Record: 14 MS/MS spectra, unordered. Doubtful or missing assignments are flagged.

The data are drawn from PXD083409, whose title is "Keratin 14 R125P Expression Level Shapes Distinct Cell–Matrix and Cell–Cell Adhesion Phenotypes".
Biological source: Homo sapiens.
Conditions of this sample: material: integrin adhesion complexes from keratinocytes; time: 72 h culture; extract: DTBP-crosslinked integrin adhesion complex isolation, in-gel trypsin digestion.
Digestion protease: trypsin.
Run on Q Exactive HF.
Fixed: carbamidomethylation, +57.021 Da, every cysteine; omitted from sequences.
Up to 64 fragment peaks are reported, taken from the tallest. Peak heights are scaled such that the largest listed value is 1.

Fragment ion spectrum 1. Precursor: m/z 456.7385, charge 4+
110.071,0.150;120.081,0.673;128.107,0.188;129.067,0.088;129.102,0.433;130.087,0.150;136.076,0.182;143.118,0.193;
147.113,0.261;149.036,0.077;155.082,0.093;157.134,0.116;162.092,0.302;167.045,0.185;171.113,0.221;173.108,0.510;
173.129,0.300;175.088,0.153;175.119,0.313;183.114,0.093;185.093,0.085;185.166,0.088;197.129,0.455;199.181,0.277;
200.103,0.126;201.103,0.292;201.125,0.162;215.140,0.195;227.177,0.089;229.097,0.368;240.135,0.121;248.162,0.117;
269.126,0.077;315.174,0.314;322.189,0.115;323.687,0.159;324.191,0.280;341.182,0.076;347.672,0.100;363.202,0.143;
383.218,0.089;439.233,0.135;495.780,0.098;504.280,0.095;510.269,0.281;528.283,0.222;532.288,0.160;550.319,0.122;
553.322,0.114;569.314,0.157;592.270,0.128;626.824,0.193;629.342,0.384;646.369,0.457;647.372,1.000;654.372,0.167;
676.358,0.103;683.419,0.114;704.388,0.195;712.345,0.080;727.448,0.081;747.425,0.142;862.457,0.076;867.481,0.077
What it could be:
1. ELETVDFKDKLEETK - 99%
Theoretical neutral mass: 1822.9200 Da; Bonds covered: 8 of 14
Fragment ions:
- y1 +K, 147.113
- y2 +T, 248.162
- y6, 747.425
- y7 +D, 862.457
- y8^2 +K, 495.780
- y9^2 +F, 569.314
- y10^2 +D, 626.824
- y11^2 +V, 676.358
- y1-H2O, 129.102
- y1-NH3, 130.087
- a2, 215.140
- F immonium, 120.081

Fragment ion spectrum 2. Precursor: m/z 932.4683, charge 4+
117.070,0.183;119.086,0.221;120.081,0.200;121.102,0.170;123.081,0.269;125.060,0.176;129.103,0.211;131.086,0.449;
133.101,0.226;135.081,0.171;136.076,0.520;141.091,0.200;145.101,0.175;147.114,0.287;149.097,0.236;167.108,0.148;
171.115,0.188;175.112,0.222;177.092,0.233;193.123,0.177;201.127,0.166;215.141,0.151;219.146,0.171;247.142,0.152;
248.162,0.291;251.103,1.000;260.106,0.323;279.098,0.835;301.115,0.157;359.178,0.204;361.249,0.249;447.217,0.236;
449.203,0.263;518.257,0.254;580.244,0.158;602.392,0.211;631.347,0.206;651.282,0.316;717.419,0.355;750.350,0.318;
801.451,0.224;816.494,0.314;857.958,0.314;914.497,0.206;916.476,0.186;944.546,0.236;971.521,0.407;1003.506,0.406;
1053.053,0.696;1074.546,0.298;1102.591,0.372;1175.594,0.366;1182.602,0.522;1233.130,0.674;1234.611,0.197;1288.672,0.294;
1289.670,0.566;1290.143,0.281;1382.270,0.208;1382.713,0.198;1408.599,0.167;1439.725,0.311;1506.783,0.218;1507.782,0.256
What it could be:
1. DYIGMAVVDGQLTCVYNLGDREAELQVDQILTK - 99%
Theoretical neutral mass: 3725.8281 Da; Bonds covered: 21 of 32
Fragment ions:
- y1 +K, 147.114
- y2 +T, 248.162
- y3 +L, 361.249
- y5 +QI, 602.392
- y6 +D, 717.419
- y7 +V, 816.494
- y8 +Q, 944.546
- y15^2, 857.958
- y16^2 +L, 914.497
- y17^2 +N, 971.521
- y18^2 +Y, 1053.053
- y19^2 +V, 1102.591
- y20^2 +C, 1182.602
- y21^2 +T, 1233.130
- y22^2 +L, 1289.670
- y25^2 +DGQ, 1439.725
- b2 +DY, 279.098
- b4 +IG, 449.203
- b5 +M, 580.244
- b6 +A, 651.282
- b7 +V, 750.350
- y1-H2O, 129.103
- a2, 251.103
- int. IG, 171.115
- int. LT, 215.141
- int. CV, 260.106
- int. DGQ, 301.115
- int. GMAV, 359.178
- Y immonium, 136.076

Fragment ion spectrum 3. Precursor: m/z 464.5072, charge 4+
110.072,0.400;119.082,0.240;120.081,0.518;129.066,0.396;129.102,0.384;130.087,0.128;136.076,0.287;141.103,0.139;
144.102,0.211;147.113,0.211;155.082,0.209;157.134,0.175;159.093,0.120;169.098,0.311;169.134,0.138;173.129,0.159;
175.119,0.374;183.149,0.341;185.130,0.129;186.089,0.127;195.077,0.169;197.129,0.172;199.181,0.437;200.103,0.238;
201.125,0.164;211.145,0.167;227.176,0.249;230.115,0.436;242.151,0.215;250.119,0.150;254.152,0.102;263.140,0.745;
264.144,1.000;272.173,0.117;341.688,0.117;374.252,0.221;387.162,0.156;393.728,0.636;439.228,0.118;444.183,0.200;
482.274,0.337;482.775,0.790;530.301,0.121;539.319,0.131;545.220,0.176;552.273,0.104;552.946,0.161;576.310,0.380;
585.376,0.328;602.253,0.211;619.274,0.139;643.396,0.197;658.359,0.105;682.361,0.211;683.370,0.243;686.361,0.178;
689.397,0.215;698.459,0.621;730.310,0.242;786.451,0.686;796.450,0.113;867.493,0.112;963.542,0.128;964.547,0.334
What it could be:
1. RDDGTGQLLLPLSDARK - 99%
Theoretical neutral mass: 1853.9959 Da; Bonds covered: 9 of 16
Fragment ions:
- y1 +K, 147.113
- y3 +AR, 374.252
- y5 +SD, 576.310
- y6 +L, 689.397
- y7 +P, 786.451
- y7^2, 393.728
- b3 +RDD, 387.162
- b4 +G, 444.183
- b6 +TG, 602.253
- b7 +Q, 730.310
- y1-H2O, 129.102
- y1-NH3, 130.087

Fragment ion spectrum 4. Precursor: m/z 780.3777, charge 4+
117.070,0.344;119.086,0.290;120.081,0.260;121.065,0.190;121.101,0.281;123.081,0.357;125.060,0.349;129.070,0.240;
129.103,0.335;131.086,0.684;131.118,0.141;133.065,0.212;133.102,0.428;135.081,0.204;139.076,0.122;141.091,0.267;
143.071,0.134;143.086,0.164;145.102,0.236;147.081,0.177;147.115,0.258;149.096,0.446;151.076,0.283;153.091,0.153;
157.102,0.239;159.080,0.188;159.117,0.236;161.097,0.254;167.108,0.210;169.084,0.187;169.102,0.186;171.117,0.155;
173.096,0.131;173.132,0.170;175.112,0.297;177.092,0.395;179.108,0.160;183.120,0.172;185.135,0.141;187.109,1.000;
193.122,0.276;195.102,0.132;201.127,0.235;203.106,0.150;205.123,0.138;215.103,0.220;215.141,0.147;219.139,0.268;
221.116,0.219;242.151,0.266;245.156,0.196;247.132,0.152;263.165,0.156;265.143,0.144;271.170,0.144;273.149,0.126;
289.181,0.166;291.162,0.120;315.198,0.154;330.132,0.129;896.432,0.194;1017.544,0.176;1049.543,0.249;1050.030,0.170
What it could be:
1. DVDAAYMNKVELEAKVDALM(ox)DEINFMK - 35%
2. DVDAAYM(ox)NKVELEAKVDALMDEINFMK - 20%
Too few site-determining ions to place the modification firmly.
Fragment ions, taking the likeliest candidate:
- y1 +K, 147.115
- y7, 896.432
- b2 +DV, 215.103
- b3 +D, 330.132
- y1-H2O, 129.103
- a2, 187.109
- F immonium, 120.081

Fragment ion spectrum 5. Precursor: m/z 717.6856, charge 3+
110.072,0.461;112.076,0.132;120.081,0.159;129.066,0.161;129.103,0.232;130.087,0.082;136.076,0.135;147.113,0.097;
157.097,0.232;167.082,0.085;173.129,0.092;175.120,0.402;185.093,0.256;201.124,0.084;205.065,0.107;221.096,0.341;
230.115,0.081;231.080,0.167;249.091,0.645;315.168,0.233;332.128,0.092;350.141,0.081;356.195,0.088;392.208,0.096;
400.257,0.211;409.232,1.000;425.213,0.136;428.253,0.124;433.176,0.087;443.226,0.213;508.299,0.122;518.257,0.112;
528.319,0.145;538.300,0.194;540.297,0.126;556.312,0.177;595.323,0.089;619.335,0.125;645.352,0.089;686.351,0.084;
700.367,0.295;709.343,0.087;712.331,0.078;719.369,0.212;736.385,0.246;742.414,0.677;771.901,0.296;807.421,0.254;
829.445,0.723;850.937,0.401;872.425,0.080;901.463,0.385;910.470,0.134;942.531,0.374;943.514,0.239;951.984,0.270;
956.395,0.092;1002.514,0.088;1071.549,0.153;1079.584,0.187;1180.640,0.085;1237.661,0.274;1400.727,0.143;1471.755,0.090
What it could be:
1. M(ox)TTTSAAAYGTHLSPHVPHR - 99%
Theoretical neutral mass: 2150.0327 Da; Bonds covered: 17 of 19
Fragment ions:
- y1 +R, 175.120
- y3 +PH, 409.232
- y4 +V, 508.299
- y6 +PH, 742.414
- y7 +S, 829.445
- y8 +L, 942.531
- y9 +H, 1079.584
- y9^2, 540.297
- y10 +T, 1180.640
- y11 +G, 1237.661
- y11^2, 619.335
- y12 +Y, 1400.727
- y13 +A, 1471.755
- y13^2, 736.385
- y14^2 +A, 771.901
- y15^2 +A, 807.421
- y16^2 +S, 850.937
- y17^2 +T, 901.463
- y18^2 +T, 951.984
- y19^2 +T, 1002.514
- b2 +M(ox)T, 249.091
- b3 +T, 350.141
- y3-NH3, 392.208
- b2-CH4SO, 185.093
- b2-H2O, 231.080
- b3-H2O, 332.128
- b4-H2O, 433.176
- a2, 221.096
- int. LS-CO, 173.129
- int. LS, 201.124
- int. SAA, 230.115
- H immonium, 110.072
- Y immonium, 136.076

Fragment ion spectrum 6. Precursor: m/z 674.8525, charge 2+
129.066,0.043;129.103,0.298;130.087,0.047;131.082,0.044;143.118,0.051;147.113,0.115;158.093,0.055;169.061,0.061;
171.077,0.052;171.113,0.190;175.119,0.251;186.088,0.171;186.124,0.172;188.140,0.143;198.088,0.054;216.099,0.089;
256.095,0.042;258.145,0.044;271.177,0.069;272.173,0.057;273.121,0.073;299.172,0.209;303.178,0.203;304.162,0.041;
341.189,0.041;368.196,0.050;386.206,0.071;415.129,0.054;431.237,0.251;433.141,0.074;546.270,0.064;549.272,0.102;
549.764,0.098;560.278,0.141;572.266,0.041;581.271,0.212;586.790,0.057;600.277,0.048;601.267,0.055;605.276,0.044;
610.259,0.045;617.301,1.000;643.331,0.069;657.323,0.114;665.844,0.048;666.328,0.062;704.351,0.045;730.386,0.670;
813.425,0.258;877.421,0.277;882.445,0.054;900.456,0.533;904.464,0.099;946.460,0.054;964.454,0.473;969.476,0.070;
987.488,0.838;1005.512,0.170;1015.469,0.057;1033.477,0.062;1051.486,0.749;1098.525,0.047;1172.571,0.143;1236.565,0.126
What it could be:
1. SAGKTSLVEEAEK - 99%
Theoretical neutral mass: 1347.6882 Da; Bonds covered: 6 of 12
Fragment ions:
- y1 +K, 147.113
- y5, 605.276
- y6 +V, 704.351
- y8 +SL, 904.464
- y9 +T, 1005.512
- b3 +SAG, 216.099
- y1-H2O, 129.103
- y1-NH3, 130.087
- y2-H2O, 258.145
- b3-H2O, 198.088
- a2, 131.082
- precursor-H2O^2, 665.844

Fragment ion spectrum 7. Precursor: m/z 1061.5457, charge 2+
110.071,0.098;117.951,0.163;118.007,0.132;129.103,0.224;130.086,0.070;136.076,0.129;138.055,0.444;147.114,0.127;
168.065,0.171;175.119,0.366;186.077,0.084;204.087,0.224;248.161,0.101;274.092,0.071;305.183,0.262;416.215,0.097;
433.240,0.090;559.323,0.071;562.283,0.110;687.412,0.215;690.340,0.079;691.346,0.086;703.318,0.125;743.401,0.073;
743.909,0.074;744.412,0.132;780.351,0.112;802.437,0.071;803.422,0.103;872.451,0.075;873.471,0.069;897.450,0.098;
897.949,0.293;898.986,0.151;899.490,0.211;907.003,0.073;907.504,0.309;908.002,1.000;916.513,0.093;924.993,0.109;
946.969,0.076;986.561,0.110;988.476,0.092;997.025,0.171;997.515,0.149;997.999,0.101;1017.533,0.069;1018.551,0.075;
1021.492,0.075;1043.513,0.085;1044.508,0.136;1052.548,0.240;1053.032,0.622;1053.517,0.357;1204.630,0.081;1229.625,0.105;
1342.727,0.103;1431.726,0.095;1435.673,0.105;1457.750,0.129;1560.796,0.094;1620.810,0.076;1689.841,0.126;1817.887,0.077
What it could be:
1. KTGSQYDIQDAIDKGLVDR - 99%
Theoretical neutral mass: 2121.0702 Da; Bonds covered: 10 of 18
Fragment ions:
- y1 +R, 175.119
- y5, 559.323
- y6 +K, 687.412
- y7 +D, 802.437
- y9 +AI, 986.561
- y11 +QD, 1229.625
- y12 +I, 1342.727
- y13 +D, 1457.750
- y17^2, 946.969
- b7, 780.351
- b9 +IQ, 1021.492
- b13, 1435.673
- y16-H2O, 1817.887
- y18-H2O^2, 988.476
- precursor-H2O^2, 1052.548
- precursor-NH3^2, 1053.032
- Y immonium, 136.076

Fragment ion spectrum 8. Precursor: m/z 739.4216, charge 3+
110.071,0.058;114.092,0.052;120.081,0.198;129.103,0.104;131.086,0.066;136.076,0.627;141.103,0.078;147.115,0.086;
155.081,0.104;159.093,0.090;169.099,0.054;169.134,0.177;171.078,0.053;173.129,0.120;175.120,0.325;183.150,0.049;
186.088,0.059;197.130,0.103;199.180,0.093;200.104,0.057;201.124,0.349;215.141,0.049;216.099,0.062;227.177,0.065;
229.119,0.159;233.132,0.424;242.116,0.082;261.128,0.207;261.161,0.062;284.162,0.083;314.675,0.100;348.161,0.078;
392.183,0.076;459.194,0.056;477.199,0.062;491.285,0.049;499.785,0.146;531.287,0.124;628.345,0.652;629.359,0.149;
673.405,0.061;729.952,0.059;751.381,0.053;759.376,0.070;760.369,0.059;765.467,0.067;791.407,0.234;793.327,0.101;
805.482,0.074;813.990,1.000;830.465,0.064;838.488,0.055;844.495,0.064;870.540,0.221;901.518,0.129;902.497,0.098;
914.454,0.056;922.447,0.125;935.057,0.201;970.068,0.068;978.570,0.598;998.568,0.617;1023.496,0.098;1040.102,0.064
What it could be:
1. M(ox)LSELPALGISGIRPTYILR - 90%
Theoretical neutral mass: 2215.2399 Da; Bonds covered: 8 of 19
Fragment ions:
- y1 +R, 175.120
- y12^2, 673.405
- y13^2 +L, 729.952
- y14^2 +A, 765.467
- y15^2 +P, 813.990
- y16^2 +L, 870.540
- y17^2 +E, 935.057
- y18^2 +S, 978.570
- b2 +M(ox)L, 261.128
- b3 +S, 348.161
- b4 +E, 477.199
- y15-NH3^2, 805.482
- y18-NH3^2, 970.068
- b2-CH4SO, 197.130
- b3-CH4SO, 284.162
- b4-H2O, 459.194
- a2, 233.132
- int. PA-CO, 141.103
- int. PA, 169.099
- int. LS-CO, 173.129
- int. IL-CO, 199.180
- int. LS, 201.124
- int. IL, 227.177
- Y immonium, 136.076

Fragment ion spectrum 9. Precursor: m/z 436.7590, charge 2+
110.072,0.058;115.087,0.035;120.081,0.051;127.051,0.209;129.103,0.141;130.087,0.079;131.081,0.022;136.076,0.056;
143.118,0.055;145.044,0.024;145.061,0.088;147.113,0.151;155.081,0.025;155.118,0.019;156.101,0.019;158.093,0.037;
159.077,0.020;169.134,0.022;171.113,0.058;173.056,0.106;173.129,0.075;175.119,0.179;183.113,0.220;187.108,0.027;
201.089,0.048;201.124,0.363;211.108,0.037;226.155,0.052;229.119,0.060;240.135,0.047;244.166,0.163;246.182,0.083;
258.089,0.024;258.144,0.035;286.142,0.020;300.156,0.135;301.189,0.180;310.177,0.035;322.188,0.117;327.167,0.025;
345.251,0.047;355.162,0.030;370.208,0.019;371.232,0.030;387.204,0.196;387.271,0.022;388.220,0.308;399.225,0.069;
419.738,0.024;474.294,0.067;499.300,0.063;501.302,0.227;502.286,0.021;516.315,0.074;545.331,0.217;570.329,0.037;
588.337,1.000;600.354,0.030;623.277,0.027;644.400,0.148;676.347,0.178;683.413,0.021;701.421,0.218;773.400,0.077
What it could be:
1. EVVAEVVK - 99%
Theoretical neutral mass: 871.5015 Da; Bonds covered: 6 of 7
Fragment ions:
- y1 +K, 147.113
- y2 +V, 246.182
- y3 +V, 345.251
- y4 +E, 474.294
- y5 +A, 545.331
- y6 +V, 644.400
- b2 +EV, 229.119
- b4 +VA, 399.225
- y1-H2O, 129.103
- y1-NH3, 130.087
- b2-H2O, 211.108
- b3-H2O, 310.177
- a2, 201.124
- a4, 371.232
- int. VAE, 300.156

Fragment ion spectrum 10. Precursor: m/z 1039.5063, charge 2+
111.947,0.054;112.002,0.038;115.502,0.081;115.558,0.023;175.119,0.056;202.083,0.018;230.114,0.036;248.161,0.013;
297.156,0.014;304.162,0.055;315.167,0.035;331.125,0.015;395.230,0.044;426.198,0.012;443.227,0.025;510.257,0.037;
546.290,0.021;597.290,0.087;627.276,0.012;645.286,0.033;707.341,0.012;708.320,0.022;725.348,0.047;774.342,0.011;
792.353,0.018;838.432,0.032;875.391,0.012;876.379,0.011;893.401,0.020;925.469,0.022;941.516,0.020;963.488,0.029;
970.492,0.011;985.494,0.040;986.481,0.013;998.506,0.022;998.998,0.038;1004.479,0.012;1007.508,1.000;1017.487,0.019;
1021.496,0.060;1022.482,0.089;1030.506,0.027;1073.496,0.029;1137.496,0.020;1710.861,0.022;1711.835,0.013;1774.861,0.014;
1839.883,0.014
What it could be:
1. TQINSQLRPM(ox)MSELEER - 85%
Theoretical neutral mass: 2076.9932 Da; Bonds covered: 6 of 16
Fragment ions:
- y1 +R, 175.119
- y2 +E, 304.162
- y4 +LE, 546.290
- y7 +MSE, 893.401
- y9 +PM(ox), 1137.496
- b2 +TQ, 230.114
- b8, 941.516
- b15, 1774.861
- y7-H2O, 875.391
- y7-NH3, 876.379
- y9-CH4SO, 1073.496
- b15-CH4SO, 1710.861
- precursor-CH4SO^2, 1007.508
- precursor-H2O^2, 1030.506

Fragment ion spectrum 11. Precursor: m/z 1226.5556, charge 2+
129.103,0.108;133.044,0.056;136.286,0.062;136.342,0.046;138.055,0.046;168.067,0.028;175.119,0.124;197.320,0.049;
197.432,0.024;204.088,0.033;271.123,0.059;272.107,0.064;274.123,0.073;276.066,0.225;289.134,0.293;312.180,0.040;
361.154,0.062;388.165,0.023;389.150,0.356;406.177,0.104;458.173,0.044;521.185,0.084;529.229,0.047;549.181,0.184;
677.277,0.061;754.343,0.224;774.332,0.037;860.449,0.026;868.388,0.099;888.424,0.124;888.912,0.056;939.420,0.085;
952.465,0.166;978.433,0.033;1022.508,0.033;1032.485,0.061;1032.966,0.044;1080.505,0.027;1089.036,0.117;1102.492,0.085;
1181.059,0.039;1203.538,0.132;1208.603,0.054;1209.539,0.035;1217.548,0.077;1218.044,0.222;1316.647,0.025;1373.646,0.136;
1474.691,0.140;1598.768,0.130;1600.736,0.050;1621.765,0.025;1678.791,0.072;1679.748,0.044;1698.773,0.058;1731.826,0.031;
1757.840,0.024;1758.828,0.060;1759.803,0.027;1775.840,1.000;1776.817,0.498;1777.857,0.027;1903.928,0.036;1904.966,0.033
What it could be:
1. CDLCKPGFTGLTYANPQGCHR - 99%
Theoretical neutral mass: 2451.0882 Da; Bonds covered: 16 of 20
Fragment ions:
- y1 +R, 175.119
- y2 +H, 312.180
- y4 +GC, 529.229
- y6 +PQ, 754.343
- y7 +N, 868.388
- y8 +A, 939.420
- y9 +Y, 1102.492
- y10 +T, 1203.538
- y12 +GL, 1373.646
- y13 +T, 1474.691
- y14 +F, 1621.765
- y15 +G, 1678.791
- y16 +P, 1775.840
- y16^2, 888.424
- y17 +K, 1903.928
- y17^2, 952.465
- y18^2 +C, 1032.485
- y19^2 +L, 1089.036
- b2 +CD, 276.066
- b3 +L, 389.150
- b4 +C, 549.181
- b5 +K, 677.277
- b6 +P, 774.332
- b8 +GF, 978.433
- b15, 1698.773
- y16-H2O, 1757.840
- y16-NH3, 1758.828
- y19-NH3^2, 1080.505
- a1, 133.044
- a3, 361.154
- a4, 521.185
- precursor-H2O^2, 1217.548
- precursor-NH3^2, 1218.044
- int. LC, 274.123
- int. CK, 289.134

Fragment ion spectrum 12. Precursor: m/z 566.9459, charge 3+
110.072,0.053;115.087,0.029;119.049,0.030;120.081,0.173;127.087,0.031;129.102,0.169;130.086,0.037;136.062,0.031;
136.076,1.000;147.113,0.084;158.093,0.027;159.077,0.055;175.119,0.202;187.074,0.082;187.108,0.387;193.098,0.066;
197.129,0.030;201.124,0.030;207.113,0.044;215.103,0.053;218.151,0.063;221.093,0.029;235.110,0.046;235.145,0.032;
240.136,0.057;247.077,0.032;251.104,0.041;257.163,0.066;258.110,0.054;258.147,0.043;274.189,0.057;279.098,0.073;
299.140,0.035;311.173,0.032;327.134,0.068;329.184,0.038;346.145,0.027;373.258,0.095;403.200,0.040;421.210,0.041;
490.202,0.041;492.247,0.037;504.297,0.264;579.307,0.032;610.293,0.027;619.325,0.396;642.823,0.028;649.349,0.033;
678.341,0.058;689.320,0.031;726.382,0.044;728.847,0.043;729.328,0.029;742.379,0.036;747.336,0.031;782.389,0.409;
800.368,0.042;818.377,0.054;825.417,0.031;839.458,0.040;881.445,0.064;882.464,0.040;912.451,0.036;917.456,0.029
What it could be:
1. EKYYYAVYDMVVR - 99%
Theoretical neutral mass: 1697.8123 Da; Bonds covered: 10 of 12
Fragment ions:
- y1 +R, 175.119
- y2 +V, 274.189
- y3 +V, 373.258
- y4 +M, 504.297
- y5 +D, 619.325
- y6 +Y, 782.389
- b2 +EK, 258.147
- b3 +Y, 421.210
- b5 +YY, 747.336
- b6 +A, 818.377
- b7 +V, 917.456
- y1-NH3, 158.093
- y2-NH3, 257.163
- b2-H2O, 240.136
- b3-H2O, 403.200
- b5-H2O, 729.328
- b6-H2O, 800.368
- int. YA-CO, 207.113
- int. YA, 235.110
- int. DM, 247.077
- int. YD-CO, 251.104
- int. YD, 279.098
- int. YY-CO, 299.140
- int. YY, 327.134
- int. DMV, 346.145
- int. YYY, 490.202
- Y immonium, 136.076

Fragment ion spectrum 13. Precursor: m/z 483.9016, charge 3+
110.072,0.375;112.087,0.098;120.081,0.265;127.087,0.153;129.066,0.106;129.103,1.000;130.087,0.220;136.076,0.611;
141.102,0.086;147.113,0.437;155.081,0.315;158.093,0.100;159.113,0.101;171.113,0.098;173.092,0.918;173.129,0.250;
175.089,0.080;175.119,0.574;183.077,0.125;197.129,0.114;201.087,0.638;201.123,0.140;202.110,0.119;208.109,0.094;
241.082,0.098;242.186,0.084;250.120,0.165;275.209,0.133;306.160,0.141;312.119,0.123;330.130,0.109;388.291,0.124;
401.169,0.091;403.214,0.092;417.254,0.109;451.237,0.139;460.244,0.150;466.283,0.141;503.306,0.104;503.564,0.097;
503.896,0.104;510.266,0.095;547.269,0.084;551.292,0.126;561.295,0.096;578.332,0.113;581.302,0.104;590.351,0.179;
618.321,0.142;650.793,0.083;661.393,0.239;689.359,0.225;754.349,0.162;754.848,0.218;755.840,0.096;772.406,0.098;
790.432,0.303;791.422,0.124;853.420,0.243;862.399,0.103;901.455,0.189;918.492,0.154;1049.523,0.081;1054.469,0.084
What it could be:
1. AEEAMQEASDLKK - 99%
Theoretical neutral mass: 1448.6817 Da; Bonds covered: 10 of 12
Fragment ions:
- y1 +K, 147.113
- y2 +K, 275.209
- y3 +L, 388.291
- y5 +SD, 590.351
- y6 +A, 661.393
- y7 +E, 790.432
- y8 +Q, 918.492
- y9 +M, 1049.523
- b2 +AE, 201.087
- b3 +E, 330.130
- b4 +A, 401.169
- y1-H2O, 129.103
- y1-NH3, 130.087
- y8-NH3, 901.455
- y8-NH3^2, 451.237
- b2-H2O, 183.077
- b3-H2O, 312.119
- a2, 173.092

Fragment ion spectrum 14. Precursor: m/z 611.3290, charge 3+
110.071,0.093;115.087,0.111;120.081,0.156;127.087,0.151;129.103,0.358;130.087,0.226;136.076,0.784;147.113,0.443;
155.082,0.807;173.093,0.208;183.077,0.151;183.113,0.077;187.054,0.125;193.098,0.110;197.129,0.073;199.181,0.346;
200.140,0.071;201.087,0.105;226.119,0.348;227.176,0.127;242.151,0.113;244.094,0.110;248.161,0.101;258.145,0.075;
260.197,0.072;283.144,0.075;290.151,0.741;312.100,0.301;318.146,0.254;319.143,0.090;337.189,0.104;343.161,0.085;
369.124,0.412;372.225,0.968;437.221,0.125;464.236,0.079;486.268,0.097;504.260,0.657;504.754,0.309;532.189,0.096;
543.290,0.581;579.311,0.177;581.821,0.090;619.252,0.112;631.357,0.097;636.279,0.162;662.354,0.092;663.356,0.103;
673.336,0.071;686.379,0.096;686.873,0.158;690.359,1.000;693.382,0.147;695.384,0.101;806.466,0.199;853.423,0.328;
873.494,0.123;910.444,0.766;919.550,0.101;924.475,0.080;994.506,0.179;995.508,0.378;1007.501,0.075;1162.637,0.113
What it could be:
1. EAELQVDQILTKSETK - 99%
Theoretical neutral mass: 1830.9575 Da; Bonds covered: 10 of 15
Fragment ions:
- y1 +K, 147.113
- y2 +T, 248.161
- y4 +SE, 464.236
- y6 +TK, 693.382
- y7 +L, 806.466
- y8 +I, 919.550
- y10 +DQ, 1162.637
- y10^2, 581.821
- y11^2 +V, 631.357
- y12^2 +Q, 695.384
- b2 +EA, 201.087
- y1-H2O, 129.103
- y1-NH3, 130.087
- y12-H2O^2, 686.379
- y12-NH3^2, 686.873
- b2-H2O, 183.077
- a2, 173.093